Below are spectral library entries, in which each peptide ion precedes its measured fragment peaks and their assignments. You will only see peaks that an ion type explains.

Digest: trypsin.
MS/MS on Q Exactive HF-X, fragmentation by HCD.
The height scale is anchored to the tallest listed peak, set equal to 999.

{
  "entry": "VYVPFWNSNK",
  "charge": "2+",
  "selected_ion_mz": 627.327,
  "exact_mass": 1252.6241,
  "peaks": {"120.082": [46, "imm. F"], "129.104": [66, "y(1)-H2O"], "136.077": [273, "imm. Y"], "147.115": [33, "y(1)"], "159.094": [25, "imm. W"], "169.136": [17, "internal VP-CO"], "197.131": [15, "internal VP"], "235.147": [754, "a(2)"], "245.131": [65, "b(2)-H2O"], "261.159": [16, "y(2)"], "263.142": [999, "b(2)"], "348.192": [37, "y(3)"], "362.212": [48, "b(3)"], "431.213": [35, "internal PFW"], "445.212": [20, "y(4)-NH3"], "446.724": [251, "y(7)(2+)"], "462.236": [94, "y(4)"], "496.259": [42, "y(8)(2+)"], "545.255": [44, "internal PFWN"], "631.295": [27, "y(5)-NH3"], "632.289": [34, "internal PFWNS"], "648.318": [170, "y(5)"], "746.332": [16, "internal PFWNSN"], "795.387": [98, "y(6)"], "874.437": [28, "y(7)-H2O"], "875.416": [72, "y(7)-NH3"], "892.442": [751, "y(7)"], "991.510": [123, "y(8)"]}
}
Chance of being right: 0.99

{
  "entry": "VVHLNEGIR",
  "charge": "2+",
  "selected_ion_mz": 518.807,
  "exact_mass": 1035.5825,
  "peaks": {"110.073": [530, "imm. H"], "171.151": [177, "a(2)"], "175.121": [227, "y(1)"], "336.207": [202, "b(3)"], "419.735": [999, "y(7)(2+)"], "469.273": [111, "y(8)(2+)"], "546.307": [187, "b(5)-NH3"], "588.318": [292, "y(5)"], "701.403": [432, "y(6)"], "838.463": [255, "y(7)"]}
}
Chance of being right: 0.99

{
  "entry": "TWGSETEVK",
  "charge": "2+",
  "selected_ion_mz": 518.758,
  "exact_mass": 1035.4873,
  "peaks": {"129.104": [233, "y(1)-H2O"], "130.088": [58, "y(1)-NH3"], "147.115": [115, "y(1)"], "159.094": [91, "imm. W"], "246.184": [154, "y(2)"], "260.143": [774, "a(2)"], "288.138": [287, "b(2)"], "459.720": [80, "y(8)-NH3(2+)"], "476.278": [86, "y(4)"], "692.355": [76, "y(6)"], "731.368": [53, "y(7)-H2O"], "749.377": [999, "y(7)"], "935.456": [47, "y(8)"]}
}
Chance of being right: 0.99